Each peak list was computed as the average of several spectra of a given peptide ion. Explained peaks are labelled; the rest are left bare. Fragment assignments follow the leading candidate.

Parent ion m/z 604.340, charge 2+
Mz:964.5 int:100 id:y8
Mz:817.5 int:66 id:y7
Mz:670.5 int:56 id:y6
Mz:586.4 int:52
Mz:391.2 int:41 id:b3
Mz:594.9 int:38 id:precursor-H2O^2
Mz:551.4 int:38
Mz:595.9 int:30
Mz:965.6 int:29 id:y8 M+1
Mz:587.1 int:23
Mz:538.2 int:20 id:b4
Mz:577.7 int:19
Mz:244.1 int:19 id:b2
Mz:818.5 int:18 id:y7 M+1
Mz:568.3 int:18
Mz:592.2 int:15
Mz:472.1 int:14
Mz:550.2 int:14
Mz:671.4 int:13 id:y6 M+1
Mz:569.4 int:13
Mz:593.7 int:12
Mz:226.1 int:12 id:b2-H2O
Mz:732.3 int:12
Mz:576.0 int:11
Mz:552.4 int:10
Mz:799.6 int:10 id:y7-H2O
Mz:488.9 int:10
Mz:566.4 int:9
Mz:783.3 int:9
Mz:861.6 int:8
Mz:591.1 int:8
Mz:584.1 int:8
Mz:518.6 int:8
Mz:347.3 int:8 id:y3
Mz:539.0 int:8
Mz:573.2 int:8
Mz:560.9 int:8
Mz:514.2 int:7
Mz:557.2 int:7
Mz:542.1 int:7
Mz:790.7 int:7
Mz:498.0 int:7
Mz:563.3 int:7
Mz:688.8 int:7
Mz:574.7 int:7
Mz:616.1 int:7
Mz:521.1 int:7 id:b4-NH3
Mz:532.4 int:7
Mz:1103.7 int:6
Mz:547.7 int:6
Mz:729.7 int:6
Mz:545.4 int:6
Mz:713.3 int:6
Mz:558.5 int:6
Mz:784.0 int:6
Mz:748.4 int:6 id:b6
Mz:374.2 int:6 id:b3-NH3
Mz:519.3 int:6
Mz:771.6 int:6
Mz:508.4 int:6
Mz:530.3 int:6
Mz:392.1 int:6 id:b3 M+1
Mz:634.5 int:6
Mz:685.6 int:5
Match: NEFFPLLSLK [firm, 99%]
Modifications: none
Elemental formula: C59H90N12O15
Theoretical neutral mass: 1206.6649 Da
Intensity explained: 47%
Backbone bonds with an ion: 5 of 9
Protein: Serine--tRNA ligase, mitochondrial (dia4, Q9UTB2)
Location: 93-102
Taxon: Schizosaccharomyces pombe

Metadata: Taxonomy: Schizosaccharomyces pombe. The spectra were recorded with CID fragmentation. The fragment scans are low resolution (about ±0.5 m/z).